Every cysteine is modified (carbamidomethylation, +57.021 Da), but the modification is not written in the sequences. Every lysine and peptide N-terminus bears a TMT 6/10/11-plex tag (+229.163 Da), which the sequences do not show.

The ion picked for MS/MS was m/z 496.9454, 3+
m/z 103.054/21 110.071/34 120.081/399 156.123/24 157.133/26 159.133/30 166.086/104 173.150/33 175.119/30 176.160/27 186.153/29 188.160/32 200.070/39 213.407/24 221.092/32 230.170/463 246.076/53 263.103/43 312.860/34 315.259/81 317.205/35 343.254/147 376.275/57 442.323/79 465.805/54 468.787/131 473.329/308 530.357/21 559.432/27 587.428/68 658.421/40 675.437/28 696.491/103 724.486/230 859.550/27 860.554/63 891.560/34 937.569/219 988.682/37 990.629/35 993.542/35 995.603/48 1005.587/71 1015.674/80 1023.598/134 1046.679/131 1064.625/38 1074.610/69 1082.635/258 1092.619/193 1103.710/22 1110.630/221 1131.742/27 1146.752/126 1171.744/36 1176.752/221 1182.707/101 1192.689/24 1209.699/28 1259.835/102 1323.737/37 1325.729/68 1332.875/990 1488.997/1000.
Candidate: KHPDSSVNF
How sure: high
PTMs: only the fixed ones | Elemental formula: C61[13C]8H107N15[15N]2O19 | Explained intensity: 35% | Bonds covered: 7 of 8
Assigned peaks:
* 166.086 = y1
* 587.428 = b1
* 724.486 = b2
* 468.787 = b4²⁺
* 1023.598 = b5
* 1110.630 = b6
* 1209.699 = b7
* 1323.737 = b8
* 263.103 = y2-NH3
* 1005.587 = b5-H2O
* 1092.619 = b6-H2O
* 559.432 = a1
* 696.491 = a2
* 995.603 = a5
* 1082.635 = a6
* 110.071 = immonium H
* 120.081 = immonium F
* 230.170 = whole tag

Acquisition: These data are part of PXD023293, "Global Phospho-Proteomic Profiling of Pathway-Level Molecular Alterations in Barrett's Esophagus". Species sampled: Homo sapiens. Experimental condition: material: esophageal biopsy; multiplexed: Barrett's esophagus, paired adjacent normal and non-Barrett's control biopsies. Digestion of the proteins employed trypsin. Measured on Q Exactive HF-X. Note that fragments of known charge are reported as if singly charged.